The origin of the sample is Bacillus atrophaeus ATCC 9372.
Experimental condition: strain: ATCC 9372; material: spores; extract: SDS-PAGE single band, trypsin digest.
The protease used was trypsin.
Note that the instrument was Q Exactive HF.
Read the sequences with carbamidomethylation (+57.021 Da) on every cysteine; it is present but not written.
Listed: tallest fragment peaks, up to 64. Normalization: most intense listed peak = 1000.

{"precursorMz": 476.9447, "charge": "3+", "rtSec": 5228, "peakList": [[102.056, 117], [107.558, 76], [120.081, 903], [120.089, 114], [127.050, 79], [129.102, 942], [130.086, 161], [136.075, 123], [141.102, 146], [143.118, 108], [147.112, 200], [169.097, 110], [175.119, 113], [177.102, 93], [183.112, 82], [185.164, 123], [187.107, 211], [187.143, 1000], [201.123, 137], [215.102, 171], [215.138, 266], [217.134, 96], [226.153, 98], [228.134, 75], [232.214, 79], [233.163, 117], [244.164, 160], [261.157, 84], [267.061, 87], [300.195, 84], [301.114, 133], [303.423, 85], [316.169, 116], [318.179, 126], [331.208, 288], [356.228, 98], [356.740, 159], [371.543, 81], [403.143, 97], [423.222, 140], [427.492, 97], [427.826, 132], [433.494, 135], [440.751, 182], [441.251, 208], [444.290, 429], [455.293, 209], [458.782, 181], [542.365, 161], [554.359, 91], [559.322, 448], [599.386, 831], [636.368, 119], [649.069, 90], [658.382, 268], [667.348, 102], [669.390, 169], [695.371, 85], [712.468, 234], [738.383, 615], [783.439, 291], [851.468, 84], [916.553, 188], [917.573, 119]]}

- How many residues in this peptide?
  Residues: 14.

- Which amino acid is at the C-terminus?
  It is lysine (K).

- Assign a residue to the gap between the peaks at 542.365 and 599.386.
  Gap: 57.021 | Match: glycine (G) | Residue mass: 57.021

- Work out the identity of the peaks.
  102.06  immonium E
120.08  immonium F
129.10  y1-H2O
130.09  y1-NH3
147.11  y1
226.15  y2-H2O
228.13  int. IGG
244.16  y2
300.20  y6 2+
301.11  b3
318.18  int. LGF
356.23  int. GGIK
356.74  y7 2+
458.78  y9 2+
542.37  y5
599.39  y6
712.47  y7
916.55  y9

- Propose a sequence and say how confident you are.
  NGEVLGFIGGIKPK
ID confidence: confident, 99%
Probably mixed in: TLAMIFEK, 2+, precursor 476.76. Ions: b2 215.14, y3 423.22, y5 667.35, y6 738.38, y7 851.47